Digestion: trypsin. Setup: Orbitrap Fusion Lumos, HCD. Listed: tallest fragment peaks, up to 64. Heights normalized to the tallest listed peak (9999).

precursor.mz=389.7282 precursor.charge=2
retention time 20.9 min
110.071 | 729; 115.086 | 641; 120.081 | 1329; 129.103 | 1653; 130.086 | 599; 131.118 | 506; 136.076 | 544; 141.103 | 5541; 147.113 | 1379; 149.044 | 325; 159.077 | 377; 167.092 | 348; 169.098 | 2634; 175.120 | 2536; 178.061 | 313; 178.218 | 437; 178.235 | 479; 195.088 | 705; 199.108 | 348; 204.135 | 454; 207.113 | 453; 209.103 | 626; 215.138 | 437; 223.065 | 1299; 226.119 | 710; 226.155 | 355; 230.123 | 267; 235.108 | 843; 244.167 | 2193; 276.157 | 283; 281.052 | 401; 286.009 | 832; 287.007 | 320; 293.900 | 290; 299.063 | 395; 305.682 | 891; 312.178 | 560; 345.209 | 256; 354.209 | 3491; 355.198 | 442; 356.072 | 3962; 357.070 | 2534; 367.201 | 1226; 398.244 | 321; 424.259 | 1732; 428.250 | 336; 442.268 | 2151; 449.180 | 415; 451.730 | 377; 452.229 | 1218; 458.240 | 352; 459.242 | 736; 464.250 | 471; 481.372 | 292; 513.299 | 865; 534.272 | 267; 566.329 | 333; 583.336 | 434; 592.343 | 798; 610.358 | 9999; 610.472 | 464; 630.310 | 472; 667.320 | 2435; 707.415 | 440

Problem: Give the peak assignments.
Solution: 129.103 = y1-H2O, 130.086 = y1-NH3, 141.103 = a2, 147.113 = y1, 169.098 = b2, 199.108 = internal PT, 226.155 = y2-H2O, 244.167 = y2, 305.682 = y6++, 354.209 = y7++, 367.201 = internal PAPT, 424.259 = y4-H2O, 442.268 = y4, 464.250 = internal PPAPT, 592.343 = y6-H2O, 610.358 = y6, 707.415 = y7

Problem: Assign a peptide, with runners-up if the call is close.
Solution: {"APPAPTPK": 0.99}

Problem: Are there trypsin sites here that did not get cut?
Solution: Missed sites: 0.